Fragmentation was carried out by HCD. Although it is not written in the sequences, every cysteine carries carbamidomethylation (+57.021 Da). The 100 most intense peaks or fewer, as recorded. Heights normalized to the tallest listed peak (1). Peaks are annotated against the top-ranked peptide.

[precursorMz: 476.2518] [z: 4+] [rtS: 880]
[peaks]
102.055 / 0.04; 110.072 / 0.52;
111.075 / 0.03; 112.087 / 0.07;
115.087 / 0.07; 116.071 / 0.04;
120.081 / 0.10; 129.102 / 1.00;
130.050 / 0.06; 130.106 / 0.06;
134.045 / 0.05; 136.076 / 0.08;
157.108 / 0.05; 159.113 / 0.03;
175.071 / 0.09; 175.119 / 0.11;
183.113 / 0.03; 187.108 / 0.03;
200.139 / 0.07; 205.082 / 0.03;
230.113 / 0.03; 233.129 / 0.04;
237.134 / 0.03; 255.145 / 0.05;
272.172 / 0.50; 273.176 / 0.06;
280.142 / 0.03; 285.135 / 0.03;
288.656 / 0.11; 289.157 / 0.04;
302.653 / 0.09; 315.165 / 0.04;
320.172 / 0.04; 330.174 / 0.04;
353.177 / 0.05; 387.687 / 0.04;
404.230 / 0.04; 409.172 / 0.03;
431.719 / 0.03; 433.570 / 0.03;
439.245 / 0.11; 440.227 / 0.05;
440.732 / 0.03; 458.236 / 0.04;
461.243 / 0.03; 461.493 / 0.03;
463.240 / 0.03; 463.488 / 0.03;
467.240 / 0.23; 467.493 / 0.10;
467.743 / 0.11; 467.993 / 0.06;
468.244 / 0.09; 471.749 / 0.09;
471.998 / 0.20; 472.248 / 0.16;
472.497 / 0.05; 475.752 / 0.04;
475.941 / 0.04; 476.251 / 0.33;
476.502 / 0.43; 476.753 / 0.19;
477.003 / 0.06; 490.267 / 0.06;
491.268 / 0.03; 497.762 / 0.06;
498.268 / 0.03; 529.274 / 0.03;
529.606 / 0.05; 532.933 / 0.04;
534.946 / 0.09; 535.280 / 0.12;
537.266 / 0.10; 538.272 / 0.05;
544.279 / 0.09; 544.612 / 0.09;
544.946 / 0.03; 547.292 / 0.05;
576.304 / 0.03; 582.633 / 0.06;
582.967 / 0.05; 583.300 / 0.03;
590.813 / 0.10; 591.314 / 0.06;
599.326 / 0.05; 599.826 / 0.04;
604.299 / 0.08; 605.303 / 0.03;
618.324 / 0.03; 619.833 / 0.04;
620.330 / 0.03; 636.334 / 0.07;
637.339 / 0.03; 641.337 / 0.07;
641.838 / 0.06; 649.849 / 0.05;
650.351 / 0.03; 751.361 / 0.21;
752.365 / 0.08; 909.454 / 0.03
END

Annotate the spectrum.
175.119 y1, 272.172 y2, 458.236 y4, 599.326 y11++, 649.849 y12++, 433.570 y12+++, 582.633 y15+++, 320.172 b2, 467.240 b3, 604.299 b4, 302.653 b4++, 353.177 b5++, 544.279 b14+++, 157.108 y1-H2O, 255.145 y2-NH3, 440.227 y4-H2O, 497.762 y9-NH3++, 547.292 y10-NH3++, 590.813 y11-NH3++, 641.337 y12-NH3++, 387.687 b6-H2O++, 439.245 a3, 576.304 a4, 471.749 precursor-H2O++++, 471.998 precursor-NH3++++, 476.251 precursor++++, 159.113 internal SV-CO, 187.108 internal SV, 285.135 internal FH, 102.055 E immonium, 110.072 H immonium, 112.087 R-NH3 immonium, 120.081 F immonium, 136.076 Y immonium, 111.075 H immonium isotope, 273.176 y2 isotope, 472.248 precursor-NH3++++ isotope, 472.497 precursor-NH3++++ 2nd isotope, 476.502 precursor++++ isotope, 476.753 precursor++++ 2nd isotope, 477.003 precursor++++ 3rd isotope, 498.268 y9-NH3++ isotope, 544.612 b14+++ isotope, 544.946 b14+++ 2nd isotope, 582.967 y15+++ isotope, 583.300 y15+++ 2nd isotope, 591.314 y11-NH3++ isotope, 599.826 y11++ isotope, 605.303 b4 isotope, 641.838 y12-NH3++ isotope, 650.351 y12++ isotope

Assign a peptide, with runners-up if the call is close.
RYFHTSVSRPGRGEPR (0.99)

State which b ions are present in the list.
b2, b3, b4, b5 and b14.

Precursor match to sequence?
By calculation the m/z is 476.2515, which means an error of +0.6 ppm.